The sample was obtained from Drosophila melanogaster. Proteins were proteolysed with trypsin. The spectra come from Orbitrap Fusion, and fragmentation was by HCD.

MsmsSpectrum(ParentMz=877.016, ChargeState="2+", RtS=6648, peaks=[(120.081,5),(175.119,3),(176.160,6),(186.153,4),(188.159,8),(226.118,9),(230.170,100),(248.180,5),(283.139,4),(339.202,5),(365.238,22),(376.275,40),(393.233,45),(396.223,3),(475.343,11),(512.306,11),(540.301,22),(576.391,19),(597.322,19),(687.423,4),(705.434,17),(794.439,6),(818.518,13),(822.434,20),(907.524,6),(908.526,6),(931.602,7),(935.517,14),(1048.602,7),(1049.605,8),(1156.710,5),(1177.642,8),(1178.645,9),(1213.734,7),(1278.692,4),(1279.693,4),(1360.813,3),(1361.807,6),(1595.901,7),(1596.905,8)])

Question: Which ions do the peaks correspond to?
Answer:
376.275 y1 +K[+229.1629]
475.343 y2 +V
576.391 y3 +T
705.434 y4 +E
818.518 y5 +L
931.602 y6 +L
1156.710 y8 +PQ
1213.734 y9 +G
1360.813 y10 +F
393.233 b1 +[+229.1629]-Y
540.301 b2 +F
597.322 b3 +G
822.434 b5 +PQ
935.517 b6 +L
1048.602 b7 +L
1177.642 b8 +E
1278.692 b9 +T
687.423 y4-H2O
365.238 a1
512.306 a2
794.439 a5
907.524 a6
226.118 int. PQ
283.139 int. GPQ
339.202 int. PQL
396.223 int. GPQL
120.081 immonium F
230.170 tag ion
908.526 a6 isotope
1049.605 b7 isotope
1178.645 b8 isotope
1279.693 b9 isotope

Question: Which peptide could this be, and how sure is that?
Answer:
1) [+229.1629]-YFGPQLLETVK[+229.1629] (secure, 99%)

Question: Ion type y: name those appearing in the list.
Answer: y1, y2, y3, y4, y5, y6, y8, y9 and y10.

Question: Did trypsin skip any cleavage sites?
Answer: Missed sites: 0.

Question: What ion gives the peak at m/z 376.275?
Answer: Identity of m/z 376.275: y1 - the last residue (K), charge 1+.

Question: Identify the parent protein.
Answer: DNA-directed RNA polymerase II subunit RPB7 (Polr2G, Q9VFB5), residues 17 to 27.